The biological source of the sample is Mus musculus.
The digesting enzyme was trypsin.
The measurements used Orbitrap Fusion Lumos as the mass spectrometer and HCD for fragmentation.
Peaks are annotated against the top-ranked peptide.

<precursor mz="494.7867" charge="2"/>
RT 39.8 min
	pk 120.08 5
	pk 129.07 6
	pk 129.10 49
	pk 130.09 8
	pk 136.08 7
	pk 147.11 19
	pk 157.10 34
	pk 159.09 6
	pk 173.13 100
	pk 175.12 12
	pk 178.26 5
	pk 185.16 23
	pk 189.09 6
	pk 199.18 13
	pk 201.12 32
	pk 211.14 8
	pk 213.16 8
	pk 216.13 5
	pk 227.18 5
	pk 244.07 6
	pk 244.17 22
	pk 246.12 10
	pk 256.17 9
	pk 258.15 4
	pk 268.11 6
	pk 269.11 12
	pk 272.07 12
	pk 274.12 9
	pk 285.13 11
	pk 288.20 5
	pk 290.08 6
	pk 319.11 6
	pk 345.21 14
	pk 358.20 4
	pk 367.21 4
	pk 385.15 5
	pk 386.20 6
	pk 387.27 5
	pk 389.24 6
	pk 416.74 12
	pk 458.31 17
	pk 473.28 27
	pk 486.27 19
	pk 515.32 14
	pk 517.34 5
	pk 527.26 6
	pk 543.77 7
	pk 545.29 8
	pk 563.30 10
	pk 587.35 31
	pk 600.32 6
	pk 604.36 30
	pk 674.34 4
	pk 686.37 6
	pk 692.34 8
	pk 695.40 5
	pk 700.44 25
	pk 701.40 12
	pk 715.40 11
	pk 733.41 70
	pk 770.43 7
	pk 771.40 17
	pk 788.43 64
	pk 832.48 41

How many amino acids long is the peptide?
Peptide length = 8 residues.

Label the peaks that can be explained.
y1 147.11, y3 389.24, y4 517.34, y5 604.36, y6 733.41, y6++ 367.21, y7 832.48, y7++ 416.74, b1 157.10, b2 256.17, y1-NH3 130.09, y2-H2O 258.15, y6-H2O 715.40, y6-H2O++ 358.20, b6-H2O 695.40, a1 129.10, prec-NH3++ 486.27

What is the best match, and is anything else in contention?
[Carbamyl]-LVESKLEK, 0.85

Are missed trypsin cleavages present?
The chain stayed uncut after K5, which makes 1.

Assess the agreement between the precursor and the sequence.
That is an error of -1.2 ppm, since the calculated m/z is 494.7873.

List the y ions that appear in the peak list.
y1, y3, y4, y5, y6 and y7.